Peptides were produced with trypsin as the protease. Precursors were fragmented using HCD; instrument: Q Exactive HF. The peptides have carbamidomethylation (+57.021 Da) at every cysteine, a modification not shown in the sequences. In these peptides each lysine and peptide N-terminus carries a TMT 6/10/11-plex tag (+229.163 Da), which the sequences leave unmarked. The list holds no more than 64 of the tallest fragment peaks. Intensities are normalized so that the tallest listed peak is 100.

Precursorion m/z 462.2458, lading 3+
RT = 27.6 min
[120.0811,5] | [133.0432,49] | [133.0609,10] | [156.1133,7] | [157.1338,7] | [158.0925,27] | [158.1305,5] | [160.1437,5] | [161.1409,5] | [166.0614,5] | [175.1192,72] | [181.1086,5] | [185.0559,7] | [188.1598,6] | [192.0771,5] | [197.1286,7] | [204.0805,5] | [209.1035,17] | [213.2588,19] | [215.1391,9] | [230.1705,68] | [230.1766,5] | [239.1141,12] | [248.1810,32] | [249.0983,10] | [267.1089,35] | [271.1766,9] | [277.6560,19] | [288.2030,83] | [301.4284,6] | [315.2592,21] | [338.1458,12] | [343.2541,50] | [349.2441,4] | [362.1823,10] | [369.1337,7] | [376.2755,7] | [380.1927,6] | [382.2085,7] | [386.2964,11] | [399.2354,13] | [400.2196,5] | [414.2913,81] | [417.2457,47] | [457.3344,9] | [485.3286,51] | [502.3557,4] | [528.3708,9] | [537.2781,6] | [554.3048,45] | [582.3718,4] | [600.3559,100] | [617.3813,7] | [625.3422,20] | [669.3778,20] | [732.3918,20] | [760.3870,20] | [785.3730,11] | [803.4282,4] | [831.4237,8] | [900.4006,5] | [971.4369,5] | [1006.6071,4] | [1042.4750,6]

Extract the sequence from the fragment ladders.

Neutral precursor mass: 1383.716 Da, from m/z 462.2458 at charge 3+.

y ions, from the C-terminus, starting at water plus a proton (19.018):
y1 175.1192: +156.1014 = R
y2 288.2030: +113.0838 = L/I
y3 417.2457: +129.0427 = E
y4 554.3048: +137.0591 = H
y5 625.3422: +71.0374 = A
y6 785.3730: +160.0308 = C(+57.02)
y7 900.4006: +115.0276 = D
y8 971.4369: +71.0363 = A
y9 1042.4750: +71.0381 = A
Step from the last y ion to MH+: 342.25 = L/I with the terminal +229.16

b-ion series, N-terminus onward, starting at 1.007 (a proton):
b1 343.2541: +342.2468 = L/I with the terminal +229.16
b2 414.2913: +71.0372 = A
b3 485.3286: +71.0373 = A
b4 600.3559: +115.0273 = D
b5 760.3870: +160.0311 = C(+57.02)
b6 831.4237: +71.0367 = A

The spectrum matches LAADCAHELR, whose calculated mass is 1383.713 Da. The masses do not tell L from I, so that choice is not read from the ladders.

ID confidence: 99%
Matched peaks: 133.0432: imm(C(cam)), 158.0925: y1-NH3, 175.1192: y1, 181.1086: internal AH-CO, 209.1035: internal AH, 230.1705: tag ion, 239.1141: internal HE-CO, 249.0983: internal HE-H2O, 267.1089: internal HE, 271.1766: y2-NH3, 277.6560: y4^2, 288.2030: y2, 315.2592: a1, 338.1458: internal AHE, 343.2541: b1, 362.1823: internal HEL-H2O, 369.1337: internal CAH, 380.1927: internal HEL, 386.2964: a2, 399.2354: y3-H2O, 400.2196: y3-NH3, 414.2913: b2, 417.2457: y3, 457.3344: a3, 485.3286: b3, 537.2781: y4-NH3, 554.3048: y4, 600.3559: b4, 625.3422: y5, 732.3918: a5, 760.3870: b5, 785.3730: y6, 803.4282: a6, 831.4237: b6, 900.4006: y7, 971.4369: y8, 1042.4750: y9